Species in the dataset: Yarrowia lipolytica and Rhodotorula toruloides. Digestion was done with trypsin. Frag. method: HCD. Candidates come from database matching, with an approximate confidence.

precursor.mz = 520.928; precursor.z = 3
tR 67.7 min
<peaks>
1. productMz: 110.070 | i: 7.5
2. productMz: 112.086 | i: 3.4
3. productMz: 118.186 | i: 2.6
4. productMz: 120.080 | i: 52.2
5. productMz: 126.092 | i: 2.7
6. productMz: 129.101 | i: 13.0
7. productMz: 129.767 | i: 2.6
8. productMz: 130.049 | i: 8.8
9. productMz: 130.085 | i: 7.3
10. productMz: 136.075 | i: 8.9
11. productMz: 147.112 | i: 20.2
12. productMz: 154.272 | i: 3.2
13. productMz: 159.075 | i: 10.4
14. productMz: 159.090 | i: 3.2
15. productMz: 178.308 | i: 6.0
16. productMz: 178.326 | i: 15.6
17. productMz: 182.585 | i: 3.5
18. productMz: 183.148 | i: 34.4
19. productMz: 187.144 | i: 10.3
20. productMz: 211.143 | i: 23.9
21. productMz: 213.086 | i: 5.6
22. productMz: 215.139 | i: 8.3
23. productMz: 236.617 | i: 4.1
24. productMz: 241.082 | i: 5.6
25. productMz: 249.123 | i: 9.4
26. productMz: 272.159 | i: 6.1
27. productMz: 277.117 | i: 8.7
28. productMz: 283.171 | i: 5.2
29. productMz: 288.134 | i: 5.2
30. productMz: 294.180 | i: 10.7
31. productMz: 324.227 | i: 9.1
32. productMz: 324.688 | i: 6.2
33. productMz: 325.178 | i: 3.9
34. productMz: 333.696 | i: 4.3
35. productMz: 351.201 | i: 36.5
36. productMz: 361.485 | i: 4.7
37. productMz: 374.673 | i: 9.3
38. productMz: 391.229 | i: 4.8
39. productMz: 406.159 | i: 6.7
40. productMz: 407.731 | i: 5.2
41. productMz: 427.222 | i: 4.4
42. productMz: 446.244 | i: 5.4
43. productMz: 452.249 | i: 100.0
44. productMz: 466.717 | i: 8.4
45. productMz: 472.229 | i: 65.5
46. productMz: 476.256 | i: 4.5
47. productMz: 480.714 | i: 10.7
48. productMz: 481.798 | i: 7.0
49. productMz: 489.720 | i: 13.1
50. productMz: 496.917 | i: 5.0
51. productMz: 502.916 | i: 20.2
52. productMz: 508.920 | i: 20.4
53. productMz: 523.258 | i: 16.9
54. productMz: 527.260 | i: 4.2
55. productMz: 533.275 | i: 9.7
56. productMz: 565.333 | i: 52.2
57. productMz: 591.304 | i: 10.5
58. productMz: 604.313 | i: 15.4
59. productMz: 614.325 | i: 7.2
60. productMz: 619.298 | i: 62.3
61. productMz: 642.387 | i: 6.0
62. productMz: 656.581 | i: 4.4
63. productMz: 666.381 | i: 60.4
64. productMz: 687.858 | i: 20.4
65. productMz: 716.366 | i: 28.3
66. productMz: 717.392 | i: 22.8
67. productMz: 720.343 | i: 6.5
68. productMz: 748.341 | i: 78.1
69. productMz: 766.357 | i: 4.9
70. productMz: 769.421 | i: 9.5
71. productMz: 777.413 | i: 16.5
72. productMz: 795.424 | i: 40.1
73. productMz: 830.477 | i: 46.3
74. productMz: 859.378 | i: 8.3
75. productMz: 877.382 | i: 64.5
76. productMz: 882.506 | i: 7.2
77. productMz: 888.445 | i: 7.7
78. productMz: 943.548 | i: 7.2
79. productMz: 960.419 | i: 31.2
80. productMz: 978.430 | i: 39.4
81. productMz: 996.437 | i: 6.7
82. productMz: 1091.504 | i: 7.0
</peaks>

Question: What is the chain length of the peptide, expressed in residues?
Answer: Peptide length = 13 residues.

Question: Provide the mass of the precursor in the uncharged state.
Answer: 1559.762 Da. Working: subtract the proton mass 1.00728 from the m/z, then multiply by 3.

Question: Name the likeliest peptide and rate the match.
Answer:
  EGFRFEETLTGFK (prob. 99%)

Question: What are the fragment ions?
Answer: 452.249: y4+; 748.341: b6-H2O+; 472.229: b4-H2O+; 877.382: b7-H2O+; 619.298: b5-H2O+; 666.381: y6+; 120.080: immonium F; 565.333: y5+; 795.424: y7+; 978.430: b8-H2O+; 351.201: y3+; 716.366: y12++; 687.858: y11++; 147.112: y1+; 777.413: y7-H2O+; 489.720: b8-H2O++; 129.101: y1-H2O+; 294.180: y2+; 159.075: a2+; 187.144: internal TL-CO; 249.123: internal FE-CO; 374.673: b6-H2O++; 277.117: internal FE; 215.139: internal TL; 130.085: y1-NH3+; 614.325: y10++; 1091.504: b9-H2O+; 406.159: internal FEE; 996.437: b8+; 324.688: y6-H2O++; 272.159: internal LTG; 283.171: y5++; 766.357: b6+; 333.696: y6++; 527.260: y9-H2O++; 236.617: b4-H2O++; 325.178: y6-NH3++; 112.086: immonium R-NH3

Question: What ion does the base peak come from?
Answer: The ion y4+ accounts for m/z 452.249: the last 4 residues (TGFK), charge 1+.